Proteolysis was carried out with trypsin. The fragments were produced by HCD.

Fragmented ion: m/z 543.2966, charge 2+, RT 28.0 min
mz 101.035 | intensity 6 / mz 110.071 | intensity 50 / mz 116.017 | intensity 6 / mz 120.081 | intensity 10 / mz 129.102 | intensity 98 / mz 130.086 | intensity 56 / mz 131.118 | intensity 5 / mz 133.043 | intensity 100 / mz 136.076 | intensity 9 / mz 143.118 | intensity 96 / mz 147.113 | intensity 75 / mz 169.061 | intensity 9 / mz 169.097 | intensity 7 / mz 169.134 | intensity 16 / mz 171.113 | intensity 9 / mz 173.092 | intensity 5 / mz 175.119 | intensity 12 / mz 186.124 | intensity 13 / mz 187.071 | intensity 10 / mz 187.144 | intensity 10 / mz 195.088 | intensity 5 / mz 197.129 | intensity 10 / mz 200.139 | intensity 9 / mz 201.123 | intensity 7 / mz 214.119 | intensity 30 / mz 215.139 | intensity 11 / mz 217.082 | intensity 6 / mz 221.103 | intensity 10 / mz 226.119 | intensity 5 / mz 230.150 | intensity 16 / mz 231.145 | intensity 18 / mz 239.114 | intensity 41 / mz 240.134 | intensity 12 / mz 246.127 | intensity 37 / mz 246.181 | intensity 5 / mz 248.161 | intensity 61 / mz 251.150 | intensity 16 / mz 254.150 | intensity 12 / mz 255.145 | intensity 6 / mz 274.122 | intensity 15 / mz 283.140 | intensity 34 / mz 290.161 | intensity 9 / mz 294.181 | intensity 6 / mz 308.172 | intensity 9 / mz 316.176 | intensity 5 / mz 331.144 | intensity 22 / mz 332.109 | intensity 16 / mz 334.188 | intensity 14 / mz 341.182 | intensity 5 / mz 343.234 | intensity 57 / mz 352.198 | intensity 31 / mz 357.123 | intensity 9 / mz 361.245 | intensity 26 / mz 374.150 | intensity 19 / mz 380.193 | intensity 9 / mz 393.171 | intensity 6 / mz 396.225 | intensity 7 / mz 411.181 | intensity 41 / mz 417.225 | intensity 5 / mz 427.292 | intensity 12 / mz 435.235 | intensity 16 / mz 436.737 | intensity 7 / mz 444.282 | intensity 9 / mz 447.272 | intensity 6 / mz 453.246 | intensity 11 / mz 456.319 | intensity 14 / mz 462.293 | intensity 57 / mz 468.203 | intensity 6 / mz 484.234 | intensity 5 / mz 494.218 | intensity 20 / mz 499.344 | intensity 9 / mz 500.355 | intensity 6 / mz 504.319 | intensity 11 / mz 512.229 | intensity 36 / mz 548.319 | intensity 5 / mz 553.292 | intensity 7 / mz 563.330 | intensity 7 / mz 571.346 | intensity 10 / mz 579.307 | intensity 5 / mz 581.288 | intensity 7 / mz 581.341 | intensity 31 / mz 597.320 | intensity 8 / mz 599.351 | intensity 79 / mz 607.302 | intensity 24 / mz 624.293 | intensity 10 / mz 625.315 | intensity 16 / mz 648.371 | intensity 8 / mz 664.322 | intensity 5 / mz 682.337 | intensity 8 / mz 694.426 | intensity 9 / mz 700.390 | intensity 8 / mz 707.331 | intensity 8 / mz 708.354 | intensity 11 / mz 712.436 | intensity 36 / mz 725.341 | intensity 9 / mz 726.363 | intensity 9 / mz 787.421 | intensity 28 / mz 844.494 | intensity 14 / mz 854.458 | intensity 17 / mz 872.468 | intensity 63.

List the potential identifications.
- (carb)-GIC(cam)IHTLTK, 0.99

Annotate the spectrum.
{"147.113": "y1", "248.161": "y2", "361.245": "y3", "462.293": "y4", "599.351": "y5", "712.436": "y6", "872.468": "y7", "436.737": "y7^2", "101.035": "b1", "214.119": "b2", "374.150": "b3", "624.293": "b5", "725.341": "b6", "129.102": "y1-H2O", "130.086": "y1-NH3", "230.150": "y2-H2O", "343.234": "y3-H2O", "444.282": "y4-H2O", "581.341": "y5-H2O", "694.426": "y6-H2O", "854.458": "y7-H2O", "707.331": "b6-H2O", "186.124": "a2", "334.188": "internal IHT-H2O", "352.198": "internal IHT", "411.181": "internal C(cam)IH", "453.246": "internal HTLT", "512.229": "internal C(cam)IHT", "110.071": "imm H", "133.043": "imm C(cam)"}